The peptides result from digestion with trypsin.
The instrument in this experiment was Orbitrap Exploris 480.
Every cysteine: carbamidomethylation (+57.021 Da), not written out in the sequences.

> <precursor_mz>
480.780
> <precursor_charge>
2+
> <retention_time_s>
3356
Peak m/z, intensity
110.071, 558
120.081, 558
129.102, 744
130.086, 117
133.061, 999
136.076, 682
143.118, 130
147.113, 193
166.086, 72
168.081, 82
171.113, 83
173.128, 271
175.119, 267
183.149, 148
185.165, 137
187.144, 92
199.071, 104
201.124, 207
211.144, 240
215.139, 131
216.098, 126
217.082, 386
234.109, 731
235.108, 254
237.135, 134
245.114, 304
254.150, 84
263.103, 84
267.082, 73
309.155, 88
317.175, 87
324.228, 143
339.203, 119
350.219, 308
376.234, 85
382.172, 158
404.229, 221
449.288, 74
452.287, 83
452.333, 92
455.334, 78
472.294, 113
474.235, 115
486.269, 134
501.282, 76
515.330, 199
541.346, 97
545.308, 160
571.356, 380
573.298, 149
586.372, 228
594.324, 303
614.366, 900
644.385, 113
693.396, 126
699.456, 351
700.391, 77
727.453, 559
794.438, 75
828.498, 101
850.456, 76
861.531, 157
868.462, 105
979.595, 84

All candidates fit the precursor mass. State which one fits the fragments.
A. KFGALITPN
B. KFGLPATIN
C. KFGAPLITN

Choice C, KFGAPLITN. Match counts for b and y ions: 3 for A, 3 for B and 7 for C.

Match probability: 0.99
Annotated peaks: 120.081 imm(F); 133.061 y1+; 216.098 y2-H2O+; 217.082 y2-NH3+; 234.109 y2+; 324.228 internal-PLI; 339.203 internal-GAPL; 376.234 a4+; 404.229 b4+; 501.282 b5+; 586.372 a6+; 614.366 b6+; 699.456 a7+; 727.453 b7+; 828.498 b8+